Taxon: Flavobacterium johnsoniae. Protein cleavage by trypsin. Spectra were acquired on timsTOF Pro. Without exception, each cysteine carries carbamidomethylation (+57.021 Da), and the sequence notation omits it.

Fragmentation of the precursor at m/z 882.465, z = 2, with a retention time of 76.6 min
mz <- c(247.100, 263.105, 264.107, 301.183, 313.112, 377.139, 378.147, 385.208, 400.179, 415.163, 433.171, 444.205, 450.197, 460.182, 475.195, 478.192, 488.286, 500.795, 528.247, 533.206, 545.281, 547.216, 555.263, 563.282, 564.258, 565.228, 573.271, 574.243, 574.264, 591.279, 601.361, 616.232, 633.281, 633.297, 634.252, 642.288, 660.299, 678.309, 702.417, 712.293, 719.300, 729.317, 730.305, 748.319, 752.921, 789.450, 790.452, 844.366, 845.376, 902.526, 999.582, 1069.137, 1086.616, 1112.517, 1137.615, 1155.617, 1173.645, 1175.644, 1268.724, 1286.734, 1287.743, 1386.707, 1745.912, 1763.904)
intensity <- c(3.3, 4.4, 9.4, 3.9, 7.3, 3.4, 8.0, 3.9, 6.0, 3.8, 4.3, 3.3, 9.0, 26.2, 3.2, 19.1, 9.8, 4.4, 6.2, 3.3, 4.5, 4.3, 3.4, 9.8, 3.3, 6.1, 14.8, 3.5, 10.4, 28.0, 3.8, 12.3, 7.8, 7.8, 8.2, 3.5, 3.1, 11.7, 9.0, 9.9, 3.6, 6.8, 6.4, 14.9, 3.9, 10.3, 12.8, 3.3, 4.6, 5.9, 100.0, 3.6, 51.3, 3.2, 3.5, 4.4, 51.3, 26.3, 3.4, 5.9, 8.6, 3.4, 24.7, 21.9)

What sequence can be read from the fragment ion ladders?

Charge 2+ and m/z 882.465 put the neutral mass of the precursor at 1762.915 Da.

y series from the C-terminal end, starting value H2O + H+ (19.018):
y ion 488.286: +469.268 = a stretch that the mass alone does not identify
y ion 601.361: +113.075 = L/I
y ion 702.417: +101.056 = T
y ion 789.450: +87.033 = S
y ion 902.526: +113.076 = L/I
y ion 999.582: +97.056 = P
y ion 1086.616: +87.034 = S
y ion 1173.645: +87.029 = S
y ion 1286.734: +113.089 = L/I
MH+ minus the last y ion: 477.19 = a stretch that the mass alone does not identify

Stepping through the b ions from the N-terminus, beginning from a proton (1.007):
b2 263.105: +262.098 = maybe D + F, or M + M; order not shown
b3 377.139: +114.034 = N
b4 478.192: +101.053 = T
b5 591.279: +113.087 = L/I
b6 678.309: +87.030 = S

Result: (262.098 Da)NTLSSPLSTL(469.268 Da), incomplete where a mass is shown. L is written for L/I.

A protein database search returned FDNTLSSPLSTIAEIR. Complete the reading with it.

262.098 Da is FD, whose residues add up to 262.095.
469.268 Da is AEIR, whose residues add up to 469.265.
Total: 1762.910 Da calculated, 1762.915 Da from the precursor.

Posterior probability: 0.99
Fragment annotation: b2 263.105, b3 377.139, LSSP internal 385.208, a4 450.197, b4-H2O 460.182, b4 478.192, y4 488.286, a5 563.282, b5-H2O 573.271, b5-NH3 574.243, b5 591.279, y5 601.361, b6-H2O 660.299, b6 678.309, y6 702.417, b7-NH3 748.319, y7 789.450, b8-NH3 845.376, y8 902.526, y9 999.582, y10 1086.616, y11-H2O 1155.617, y11 1173.645, y12-H2O 1268.724, y12 1286.734, y12 13C 1287.743